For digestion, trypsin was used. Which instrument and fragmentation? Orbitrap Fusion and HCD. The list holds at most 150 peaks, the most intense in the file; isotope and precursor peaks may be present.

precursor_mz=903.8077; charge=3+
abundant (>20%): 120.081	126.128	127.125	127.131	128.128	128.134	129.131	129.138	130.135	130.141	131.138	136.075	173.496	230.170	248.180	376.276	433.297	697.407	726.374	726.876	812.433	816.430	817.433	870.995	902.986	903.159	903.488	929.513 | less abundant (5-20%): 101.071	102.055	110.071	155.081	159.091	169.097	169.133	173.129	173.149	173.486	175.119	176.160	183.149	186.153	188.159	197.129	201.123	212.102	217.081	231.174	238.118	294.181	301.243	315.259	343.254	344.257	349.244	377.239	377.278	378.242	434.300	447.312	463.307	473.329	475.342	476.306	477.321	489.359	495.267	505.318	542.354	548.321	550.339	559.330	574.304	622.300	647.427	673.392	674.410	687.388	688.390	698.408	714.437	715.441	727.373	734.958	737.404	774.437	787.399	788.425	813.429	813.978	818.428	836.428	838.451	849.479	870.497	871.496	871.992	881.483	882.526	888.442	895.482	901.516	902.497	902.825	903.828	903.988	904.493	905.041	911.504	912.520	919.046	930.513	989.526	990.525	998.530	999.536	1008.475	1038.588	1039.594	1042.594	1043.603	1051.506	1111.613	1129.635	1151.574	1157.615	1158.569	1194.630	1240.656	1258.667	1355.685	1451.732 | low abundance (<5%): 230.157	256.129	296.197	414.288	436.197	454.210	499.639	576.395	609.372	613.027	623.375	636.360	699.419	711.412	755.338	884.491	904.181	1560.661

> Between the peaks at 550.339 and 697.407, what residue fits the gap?
The observed gap, 147.068, agrees with the residue mass of phenylalanine (F), 147.068.

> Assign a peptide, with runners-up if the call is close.
[+229.1629]-NETLELLSEPPVC[+57.0215]SVN[+0.9840]FSSK[+229.1629]
Assignment confidence: 0.99

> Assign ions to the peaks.
376.276	y1 +K[+229.1629]
463.307	y2 +S
550.339	y3 +S
697.407	y4 +F
812.433	y5 +N[+0.9840]
911.504	y6 +V
998.530	y7 +S
1158.569	y8 +C[+57.0215]
1451.732	y11 +PPV
726.374	y11^2+
574.304	b3 +[+229.1629]-NET
687.388	b4 +L
816.430	b5 +E
929.513	b6 +L
1042.594	b7 +L
1129.635	b8 +S
1258.667	b9 +E
1111.613	b8-18
1240.656	b9-18
901.516	a6
294.181	internal PPV
454.210	internal PPVC[+57.0215]
102.055	Imm-E
120.081	Imm-F
230.170	intact tag
126.128	tag reporter
127.125	tag reporter
127.131	tag reporter
128.128	tag reporter
128.134	tag reporter
129.131	tag reporter
129.138	tag reporter
130.135	tag reporter
130.141	tag reporter
131.138	tag reporter
231.174	intact tag 13C
377.278	y1 13C
688.390	b4 13C
698.408	y4 13C
726.876	y11^2+ 13C
727.373	y11^2+ 13C2
817.433	b5 13C
930.513	b6 13C
999.536	y7 13C
1043.603	b7 13C

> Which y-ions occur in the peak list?
y1, y2, y3, y4, y5, y6, y7, y8 and y11.

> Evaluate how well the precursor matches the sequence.
Referenced to the computed m/z of 903.8068, the error is +1.0 ppm.

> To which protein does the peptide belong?
Titin (A0A8D0P1X1), residues 3551 to 3570 (shared; other genes: 17).